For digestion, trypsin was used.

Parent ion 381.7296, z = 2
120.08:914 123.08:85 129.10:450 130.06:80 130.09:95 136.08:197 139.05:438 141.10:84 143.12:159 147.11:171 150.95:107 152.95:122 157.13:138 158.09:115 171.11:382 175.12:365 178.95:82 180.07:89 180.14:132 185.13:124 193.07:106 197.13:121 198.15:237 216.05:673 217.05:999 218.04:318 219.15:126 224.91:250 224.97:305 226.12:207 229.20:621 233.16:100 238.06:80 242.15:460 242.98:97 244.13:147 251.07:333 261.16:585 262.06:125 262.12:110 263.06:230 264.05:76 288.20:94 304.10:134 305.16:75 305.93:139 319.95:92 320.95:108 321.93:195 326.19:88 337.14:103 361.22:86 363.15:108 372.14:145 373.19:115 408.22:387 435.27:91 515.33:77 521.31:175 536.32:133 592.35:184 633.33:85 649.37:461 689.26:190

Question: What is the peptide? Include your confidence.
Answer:
1. LGALFNK | 99%

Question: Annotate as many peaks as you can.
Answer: 147.11 (y1) | 261.16 (y2) | 408.22 (y3) | 521.31 (y4) | 592.35 (y5) | 649.37 (y6) | 171.11 (b2) | 242.15 (b3) | 129.10 (y1-18) | 130.09 (y1-17) | 244.13 (y2-17) | 143.12 (a2) | 120.08 (immonium F)

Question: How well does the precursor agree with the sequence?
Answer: Error in ppm: +1.4 (calculated m/z 381.7291).